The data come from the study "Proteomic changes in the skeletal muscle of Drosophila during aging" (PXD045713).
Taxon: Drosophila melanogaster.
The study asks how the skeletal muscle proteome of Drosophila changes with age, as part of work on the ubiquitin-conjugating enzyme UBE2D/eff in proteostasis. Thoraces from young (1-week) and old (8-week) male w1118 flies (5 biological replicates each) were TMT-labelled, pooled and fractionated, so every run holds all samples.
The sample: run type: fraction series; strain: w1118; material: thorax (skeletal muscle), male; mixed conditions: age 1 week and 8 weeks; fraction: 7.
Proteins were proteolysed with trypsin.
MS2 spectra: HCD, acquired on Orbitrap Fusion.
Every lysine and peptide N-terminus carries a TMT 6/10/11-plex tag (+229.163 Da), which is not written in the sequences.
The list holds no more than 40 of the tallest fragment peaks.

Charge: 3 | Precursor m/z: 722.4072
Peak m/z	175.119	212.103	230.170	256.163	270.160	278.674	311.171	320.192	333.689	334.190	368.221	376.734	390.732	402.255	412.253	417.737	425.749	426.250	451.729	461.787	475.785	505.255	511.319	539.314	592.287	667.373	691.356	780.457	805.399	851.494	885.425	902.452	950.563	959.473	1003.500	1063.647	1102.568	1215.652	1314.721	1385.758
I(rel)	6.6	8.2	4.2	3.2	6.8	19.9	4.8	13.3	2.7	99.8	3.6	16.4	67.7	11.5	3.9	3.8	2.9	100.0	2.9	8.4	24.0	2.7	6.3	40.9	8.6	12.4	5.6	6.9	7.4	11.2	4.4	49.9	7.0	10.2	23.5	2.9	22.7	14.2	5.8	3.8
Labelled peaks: 175.119 y1 +R, 505.255 y4 +QAM, 592.287 y5 +S, 691.356 y6 +V, 805.399 y7 +N, 902.452 y8 +P, 451.729 y8++, 1003.500 y9 +T, 1102.568 y10 +V, 1215.652 y11 +L, 1314.721 y12 +V, 1385.758 y13 +A, 402.255 b2 +TA, 539.314 b3 +H, 270.160 b3++, 667.373 b4 +Q, 334.190 b4++, 780.457 b5 +L, 390.732 b5++, 851.494 b6 +A, 426.250 b6++, 950.563 b7 +V, 475.785 b7++, 1063.647 b8 +L, 885.425 y8-NH3, 417.737 b6-NH3++, 511.319 a3, 212.103 internal-PN, 311.171 internal-PNV, 412.253 internal-QLAV, 230.170 whole tag
Call: TAHQLAVLVTPNVSQAMR
Conf.: 99%
Molecular formula: C91[13C]4H162N27[15N]O27S | Theoretical neutral mass: 2164.1989 Da | Precursor mass error: +0.4 ppm | Share of listed intensity explained: 88% | Backbone bonds with an ion: 14 of 17 | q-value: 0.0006 | Precursor neutral mass: 2164.200 Da | Order not fixed by the main ion series: T1-A2, Q15-M17